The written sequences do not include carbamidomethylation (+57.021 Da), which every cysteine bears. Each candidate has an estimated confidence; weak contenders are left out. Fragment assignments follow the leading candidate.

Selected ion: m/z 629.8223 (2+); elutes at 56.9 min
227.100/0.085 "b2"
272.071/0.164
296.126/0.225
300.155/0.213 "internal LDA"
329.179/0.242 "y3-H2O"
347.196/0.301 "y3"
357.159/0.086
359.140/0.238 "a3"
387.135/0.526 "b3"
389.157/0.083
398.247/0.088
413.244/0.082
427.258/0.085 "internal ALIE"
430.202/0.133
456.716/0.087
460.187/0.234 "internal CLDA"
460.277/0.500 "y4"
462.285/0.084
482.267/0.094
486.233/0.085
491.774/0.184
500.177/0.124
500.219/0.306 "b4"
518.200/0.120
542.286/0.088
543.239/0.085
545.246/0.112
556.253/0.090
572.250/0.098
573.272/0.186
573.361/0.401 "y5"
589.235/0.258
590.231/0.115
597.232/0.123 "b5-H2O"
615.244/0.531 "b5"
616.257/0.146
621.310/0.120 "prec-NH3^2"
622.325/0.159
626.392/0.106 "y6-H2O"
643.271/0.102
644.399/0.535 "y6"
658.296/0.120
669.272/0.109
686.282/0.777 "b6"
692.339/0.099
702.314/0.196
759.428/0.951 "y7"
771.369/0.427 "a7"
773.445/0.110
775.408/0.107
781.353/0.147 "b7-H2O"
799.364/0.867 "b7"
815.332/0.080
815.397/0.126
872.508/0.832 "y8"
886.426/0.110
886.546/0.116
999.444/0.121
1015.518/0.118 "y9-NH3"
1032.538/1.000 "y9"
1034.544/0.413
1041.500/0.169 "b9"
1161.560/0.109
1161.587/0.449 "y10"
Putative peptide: PECLDALIEAK - near certain
Mods: only the fixed ones; Chemical formula: C54H91N13O19S; Calculated monoisotopic mass: 1257.6275 Da; Mass error: +2.0 ppm; Neutral mass: 1257.630 Da; Order not shown by the fragments: A10-K11

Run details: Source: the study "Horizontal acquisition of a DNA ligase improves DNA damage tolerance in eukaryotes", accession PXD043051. Sample: Adineta vaga. Sample conditions: material: whole animal soluble protein extract. The protease here was trypsin. Run on timsTOF Pro.